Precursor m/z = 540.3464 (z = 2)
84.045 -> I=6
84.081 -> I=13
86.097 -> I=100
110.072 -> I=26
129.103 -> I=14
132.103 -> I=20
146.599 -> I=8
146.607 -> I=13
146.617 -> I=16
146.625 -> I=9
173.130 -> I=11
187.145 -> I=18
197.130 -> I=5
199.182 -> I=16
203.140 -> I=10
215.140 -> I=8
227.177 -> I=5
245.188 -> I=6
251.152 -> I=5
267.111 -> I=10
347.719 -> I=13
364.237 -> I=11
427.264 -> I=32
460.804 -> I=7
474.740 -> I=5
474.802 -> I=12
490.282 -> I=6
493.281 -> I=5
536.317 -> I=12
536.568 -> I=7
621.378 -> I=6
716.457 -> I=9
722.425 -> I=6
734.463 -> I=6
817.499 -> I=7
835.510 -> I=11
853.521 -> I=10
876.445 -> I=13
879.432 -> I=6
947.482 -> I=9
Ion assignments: imm. E-H2O 84.045; imm. K-NH3 84.081; imm. L/I 86.097; imm. H 110.072; y1 132.103; internal-IT-CO 187.145; internal-IT-H2O 197.130; a2 199.182; internal-IT 215.140; b2 227.177; y2 245.188; internal-LH 251.152; internal-HE 267.111; b3 364.237; y7^2 427.264; b8^2 474.802; b4 493.281; b5 621.378; y6 716.457; b6 734.463; b7-H2O 817.499; b7 835.510; y7 853.521
Likeliest peptide: ILHEKITIL (99%)
Modifications: none; Molecular formula: C51H90N12O13; Theoretical neutral mass: 1078.6750 Da; Precursor mass error: +3.0 ppm; Bonds covered: 7 of 8; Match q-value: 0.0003; Protein: ATP-binding cassette sub-family C member 4 (ABCC4, O15439); Location: 581-589

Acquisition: The specimen is from Homo sapiens. Sample details: run type: fraction series; strain: SK-N-MC expressing HLA-A*02:01; material: cells; health: Ewing sarcoma; treatment: interferon gamma; dose: 100 IU/mL; time: 24 h; extract: HLA class I peptides (bb7.2 immunoprecipitation); fraction: 4. These peptides were analyzed without prior protease digestion. The spectra come from Orbitrap Fusion, and fragmentation was by HCD.